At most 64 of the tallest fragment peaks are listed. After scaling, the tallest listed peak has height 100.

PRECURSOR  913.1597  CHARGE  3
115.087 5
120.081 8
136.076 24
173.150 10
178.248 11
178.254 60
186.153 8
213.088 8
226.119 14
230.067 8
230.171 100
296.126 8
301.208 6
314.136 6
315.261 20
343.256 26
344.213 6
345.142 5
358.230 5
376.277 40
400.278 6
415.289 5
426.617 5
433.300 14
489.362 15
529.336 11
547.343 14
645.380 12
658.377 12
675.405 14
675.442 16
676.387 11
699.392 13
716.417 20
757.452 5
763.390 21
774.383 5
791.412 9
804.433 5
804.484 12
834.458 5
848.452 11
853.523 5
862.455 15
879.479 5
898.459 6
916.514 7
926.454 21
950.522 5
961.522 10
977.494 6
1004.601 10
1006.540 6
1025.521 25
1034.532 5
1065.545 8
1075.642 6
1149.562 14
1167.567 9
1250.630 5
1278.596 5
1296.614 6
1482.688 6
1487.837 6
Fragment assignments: 136.076 is Imm-Y | 230.171 is cleaved tag | 296.126 is PDT-H2O internal | 301.208 is b1 | 314.136 is PDT internal | 376.277 is y1 | 400.278 is b2 | 489.362 is y2 | 675.442 is y3 | 699.392 is b5-CH4SO | 763.390 is b5 | 804.484 is y4 | 862.455 is b6-CH4SO | 898.459 is a6 | 926.454 is b6 | 961.522 is b7-CH4SO | 1004.601 is y6 | 1025.521 is b7 | 1075.642 is y7 | 1250.630 is b9 | 1487.837 is y11
Leading candidate: (tmt)-AVSM(ox)EYVPQPDTVASLEWIK(tmt)
Estimated probability: 0.99
Formula: C119[13C]8H199N25[15N]2O37S
Calculated mass: 2736.4450 Da
Precursor error: +4.5 ppm
Share of listed intensity explained: 46%
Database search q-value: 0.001
Precursor neutral mass: 2736.457 Da
Termini: one end was not made by the enzyme
Stretches of unproven order: S3-E5, P8-Q9, P10-V13, S15-L16

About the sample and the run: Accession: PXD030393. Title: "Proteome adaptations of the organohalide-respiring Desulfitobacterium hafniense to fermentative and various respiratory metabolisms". The sample is from Desulfitobacterium hafniense DCB-2. Recorded for this sample: strain: DCB-2; material: cells; extract: OFF-Gel peptide fraction; fraction: 01. Cleaved with trypsin. Instrument used: Orbitrap Fusion Lumos. Fragmentation used: HCD.